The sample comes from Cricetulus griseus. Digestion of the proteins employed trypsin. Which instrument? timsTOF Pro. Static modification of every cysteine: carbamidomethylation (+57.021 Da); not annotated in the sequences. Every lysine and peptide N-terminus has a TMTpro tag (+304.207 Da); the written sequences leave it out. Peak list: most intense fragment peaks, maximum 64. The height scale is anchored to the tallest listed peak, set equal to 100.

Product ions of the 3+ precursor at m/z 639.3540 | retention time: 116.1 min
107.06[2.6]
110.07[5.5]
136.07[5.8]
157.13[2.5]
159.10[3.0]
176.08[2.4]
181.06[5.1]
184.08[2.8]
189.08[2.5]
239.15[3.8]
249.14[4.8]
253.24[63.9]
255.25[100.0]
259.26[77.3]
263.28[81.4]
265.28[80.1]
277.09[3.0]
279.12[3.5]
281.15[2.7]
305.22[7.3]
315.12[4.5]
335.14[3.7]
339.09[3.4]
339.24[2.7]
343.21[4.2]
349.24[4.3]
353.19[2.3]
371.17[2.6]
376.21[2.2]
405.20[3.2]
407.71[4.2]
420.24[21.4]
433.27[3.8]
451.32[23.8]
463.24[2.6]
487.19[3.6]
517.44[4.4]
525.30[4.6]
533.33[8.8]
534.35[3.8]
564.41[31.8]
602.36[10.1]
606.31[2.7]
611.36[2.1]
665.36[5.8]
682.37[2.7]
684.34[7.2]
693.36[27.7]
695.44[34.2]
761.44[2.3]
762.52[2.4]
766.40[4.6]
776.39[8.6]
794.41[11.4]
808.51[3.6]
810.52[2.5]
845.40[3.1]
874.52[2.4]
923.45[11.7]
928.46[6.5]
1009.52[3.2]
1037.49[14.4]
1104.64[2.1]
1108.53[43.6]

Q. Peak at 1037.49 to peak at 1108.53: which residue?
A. The difference is 71.04, which corresponds to alanine (A), residue mass 71.04.

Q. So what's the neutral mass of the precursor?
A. The m/z less the proton mass (1.00728), all multiplied by 3, is 1915.040 Da.

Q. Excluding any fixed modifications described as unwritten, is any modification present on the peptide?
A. Modifications to report: none.

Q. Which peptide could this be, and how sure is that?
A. DLCTENAIMLK
Certainty: high

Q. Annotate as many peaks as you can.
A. 420.24 -> b1, 451.32 -> y1, 533.33 -> b2, 564.41 -> y2, 665.36 -> a3, 693.36 -> b3, 695.44 -> y3, 766.40 -> a4, 776.39 -> b4-H2O, 794.41 -> b4, 923.45 -> b5, 1037.49 -> b6, 1104.64 -> y7-H2O, 1108.53 -> b7

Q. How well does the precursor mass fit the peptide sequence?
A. theoretical_mz=639.3541; error=-0.1 ppm.

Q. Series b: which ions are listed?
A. b1, b2, b3, b4, b5, b6 and b7.

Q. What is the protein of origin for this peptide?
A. Cytoplasmic dynein 1 heavy chain 1 (Dync1h1, A0A8C2QIZ6), residues 3575 to 3585; it is shared, with other genes numbering 2.

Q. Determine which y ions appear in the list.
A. y1, y2 and y3.